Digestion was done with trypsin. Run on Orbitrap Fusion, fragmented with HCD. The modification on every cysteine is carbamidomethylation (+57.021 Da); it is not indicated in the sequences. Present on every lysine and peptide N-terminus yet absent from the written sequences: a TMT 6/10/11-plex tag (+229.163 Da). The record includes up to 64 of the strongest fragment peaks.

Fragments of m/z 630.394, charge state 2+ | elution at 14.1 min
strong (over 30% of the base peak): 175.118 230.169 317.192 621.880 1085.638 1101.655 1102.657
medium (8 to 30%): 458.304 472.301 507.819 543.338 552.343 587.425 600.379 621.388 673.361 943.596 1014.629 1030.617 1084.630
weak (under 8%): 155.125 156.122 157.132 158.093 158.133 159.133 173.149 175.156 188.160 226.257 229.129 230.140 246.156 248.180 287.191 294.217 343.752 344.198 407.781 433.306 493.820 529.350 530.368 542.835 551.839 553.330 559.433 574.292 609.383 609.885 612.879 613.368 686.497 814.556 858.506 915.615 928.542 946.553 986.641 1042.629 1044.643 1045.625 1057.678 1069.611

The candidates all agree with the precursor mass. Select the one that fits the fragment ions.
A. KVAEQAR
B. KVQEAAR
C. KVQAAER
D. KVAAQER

KVQEAAR (B). b and y ion matches: 9 for A, 13 for B, 7 for C and 6 for D.

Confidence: 0.99
Annotated peaks:
- 158.093: y1-NH3
- 175.118: y1
- 229.129: y2-NH3
- 230.169: cleaved tag
- 246.156: y2
- 317.192: y3
- 472.301: b4(2+)
- 507.819: b5(2+)
- 543.338: b6(2+)
- 559.433: a1
- 574.292: y5
- 587.425: b1
- 621.388: precursor-H2O(2+)
- 621.880: precursor-NH3(2+)
- 673.361: y6
- 686.497: b2
- 814.556: b3
- 943.596: b4
- 986.641: a5
- 1014.629: b5